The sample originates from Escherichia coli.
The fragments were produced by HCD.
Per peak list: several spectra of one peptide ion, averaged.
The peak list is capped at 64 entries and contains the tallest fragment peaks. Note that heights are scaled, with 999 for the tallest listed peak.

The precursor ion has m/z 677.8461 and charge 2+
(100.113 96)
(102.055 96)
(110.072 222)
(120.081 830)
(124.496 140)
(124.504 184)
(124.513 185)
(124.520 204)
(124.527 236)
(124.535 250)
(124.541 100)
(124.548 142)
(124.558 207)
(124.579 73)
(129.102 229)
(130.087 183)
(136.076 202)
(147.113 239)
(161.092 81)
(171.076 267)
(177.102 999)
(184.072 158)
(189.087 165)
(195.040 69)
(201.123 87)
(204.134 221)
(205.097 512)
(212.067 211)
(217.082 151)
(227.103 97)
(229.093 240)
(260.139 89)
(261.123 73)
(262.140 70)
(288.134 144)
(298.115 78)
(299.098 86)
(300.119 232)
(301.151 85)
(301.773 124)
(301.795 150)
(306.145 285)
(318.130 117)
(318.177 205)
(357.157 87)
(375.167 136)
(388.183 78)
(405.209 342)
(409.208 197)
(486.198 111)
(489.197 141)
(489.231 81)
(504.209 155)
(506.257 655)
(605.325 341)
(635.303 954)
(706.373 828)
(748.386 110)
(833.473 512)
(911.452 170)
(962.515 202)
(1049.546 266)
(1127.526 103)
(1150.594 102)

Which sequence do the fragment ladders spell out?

The precursor, m/z 677.8461 with charge state 2+, has neutral mass 1353.678 Da.

y ladder, read from the C-terminal end, beginning with water plus a proton (19.018):
y1 147.113: +128.095 = K
y2 204.134: +57.021 = G
y3 318.177: +114.043 = N
y4 405.209: +87.032 = S
y5 506.257: +101.048 = T
y6 605.325: +99.068 = V
y ion 833.473: +228.148 = a gap of unknown composition
y ion 962.515: +129.042 = E
y ion 1049.546: +87.031 = S
y ion 1150.594: +101.048 = T
MH+ - last y ion: 204.09 = perhaps F + G (order unknown)

Start at 1.007 (a proton) and follow the b series from the N-terminus:
b2 205.097: +204.090 = perhaps F + G (order unknown)
b3 306.145: +101.048 = T
b ion 635.303: +329.158 = a gap of unknown composition

Given the precursor mass, the b ion at 635.303 and the y ion at 833.473 break bonds that are 113.08 apart: L/I
Given the precursor mass, the b ion at 635.303 and the y ion at 605.325 break bonds that are 115.06 apart: T(+14.02)

Putting the steps together: [gap 204.090]TSELT[Methyl]VTSNGK. This is not a full sequence. Leu and Ile weigh the same, so both are written L.

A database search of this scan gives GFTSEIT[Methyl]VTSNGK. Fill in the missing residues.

GF accounts for the 204.090 gap (calc. 204.090).
Its calculated mass is 1353.678 Da, and the precursor gives 1353.678.

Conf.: 0.99
Labelled peaks: a2 (177.102), b6 (635.303), imm. F (120.081), y5 (506.257), b2 (205.097), y8 (833.473), y4 (405.209), y6 (605.325), b3 (306.145), int(TS-H2O) (171.076), y10 (1049.546), y1 (147.113), int(TSE-H2O) (300.119), y1-H2O (129.102), y2 (204.134), y3 (318.177), y9 (962.515), y1-NH3 (130.087), int(TS) (189.087), b5-H2O (504.209), int(SE) (217.082), b3-H2O (288.134), b4-H2O (375.167), int(TSE) (318.130), y11 (1150.594), imm. E (102.055), int(VT) (201.123), y3-NH3 (301.151), int(TS-CO) (161.092), y5-NH3 (489.231), y4-NH3 (388.183)